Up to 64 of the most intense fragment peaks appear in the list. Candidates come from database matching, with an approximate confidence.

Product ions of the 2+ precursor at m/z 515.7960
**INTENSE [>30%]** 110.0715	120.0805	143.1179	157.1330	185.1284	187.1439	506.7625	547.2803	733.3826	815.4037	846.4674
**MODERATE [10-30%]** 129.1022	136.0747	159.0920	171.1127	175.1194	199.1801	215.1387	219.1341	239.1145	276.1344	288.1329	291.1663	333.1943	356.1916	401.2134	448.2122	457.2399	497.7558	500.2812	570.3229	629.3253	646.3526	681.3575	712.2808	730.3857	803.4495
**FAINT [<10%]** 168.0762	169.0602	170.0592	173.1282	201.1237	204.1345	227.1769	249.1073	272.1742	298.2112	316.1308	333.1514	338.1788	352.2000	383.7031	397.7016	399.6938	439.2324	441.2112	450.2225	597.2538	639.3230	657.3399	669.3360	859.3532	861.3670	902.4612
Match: ALLSVVDSAR
ID confidence: 99%
Competing matches: -
Mods: none
Elemental formula: C44H79N13O15
Calculated mass: 1029.5819 Da
Precursor error: -4.3 ppm
Intensity explained: 28%
Bonds covered: 7 of 9
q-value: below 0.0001
Protein: 5'-3' exonuclease PLD3 (Pld3, G3HNQ5)
Position in protein: 308-317
Taxon: Cricetulus griseus
Order not shown by the fragments: A1-L2, S8-A9
Fragment matches: 157.1330 = a2, 175.1194 = y1, 185.1284 = b2, 298.2112 = b3, 333.1943 = y3, 448.2122 = y4, 547.2803 = y5, 629.3253 = y6-NH3, 646.3526 = y6, 733.3826 = y7, 846.4674 = y8

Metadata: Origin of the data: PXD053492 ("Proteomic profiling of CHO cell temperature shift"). The biological material was derived from Cricetulus griseus. Recorded for this sample: strain: CHO-K1 (monoclonal antibody producing); material: cells; medium: SFM-II; treatment: 37 °C (no shift). Enzyme used for proteolysis: trypsin. Instrument = Orbitrap Eclipse; fragmentation = HCD.